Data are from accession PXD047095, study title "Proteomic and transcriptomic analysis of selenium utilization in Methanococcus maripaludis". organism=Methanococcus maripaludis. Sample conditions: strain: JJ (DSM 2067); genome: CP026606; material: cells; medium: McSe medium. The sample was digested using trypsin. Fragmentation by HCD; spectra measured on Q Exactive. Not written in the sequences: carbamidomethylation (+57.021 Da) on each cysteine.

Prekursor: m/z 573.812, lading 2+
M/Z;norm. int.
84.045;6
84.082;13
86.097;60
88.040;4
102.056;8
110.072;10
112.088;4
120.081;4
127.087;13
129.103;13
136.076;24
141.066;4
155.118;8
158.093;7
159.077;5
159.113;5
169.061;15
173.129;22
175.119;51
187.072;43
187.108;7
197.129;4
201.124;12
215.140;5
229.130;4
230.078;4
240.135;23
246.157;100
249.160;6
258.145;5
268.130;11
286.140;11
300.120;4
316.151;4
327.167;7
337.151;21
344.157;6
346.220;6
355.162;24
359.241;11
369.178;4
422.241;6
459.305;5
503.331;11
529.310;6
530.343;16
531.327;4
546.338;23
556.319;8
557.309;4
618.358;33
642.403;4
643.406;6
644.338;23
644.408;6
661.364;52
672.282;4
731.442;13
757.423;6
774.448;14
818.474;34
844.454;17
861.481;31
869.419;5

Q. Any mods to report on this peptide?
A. Yes, carbamylation on K9.

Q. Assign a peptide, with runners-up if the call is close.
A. EGVSIDSIK[Carbamyl]R
Confidence: highly likely, 90%

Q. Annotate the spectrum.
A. 175.12 is y1 | 346.22 is y2 | 459.31 is y3 | 546.34 is y4 | 661.36 is y5 | 774.45 is y6 | 861.48 is y7 | 187.07 is b2 | 286.14 is b3 | 158.09 is y1-NH3 | 529.31 is y4-NH3 | 644.34 is y5-NH3 | 757.42 is y6-NH3 | 844.45 is y7-NH3 | 422.24 is y7-H2O²⁺ | 169.06 is b2-H2O | 268.13 is b3-H2O | 355.16 is b4-H2O | 102.06 is a1 | 159.08 is a2 | 258.15 is a3 | 159.11 is int VS-CO | 173.13 is int SI-CO | 187.11 is int VS | 201.12 is int SI | 316.15 is int SID | 84.05 is imm(E-H2O) | 86.10 is imm(L/I) | 88.04 is imm(D) | 112.09 is imm(R-NH3)

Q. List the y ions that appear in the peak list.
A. y1, y2, y3, y4, y5, y6 and y7.

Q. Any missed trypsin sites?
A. Zero.

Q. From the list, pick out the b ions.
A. b2 and b3.

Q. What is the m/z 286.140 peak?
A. The ion at m/z 286.140 is b3, corresponding to the first 3 residues (EGV), charge 1+.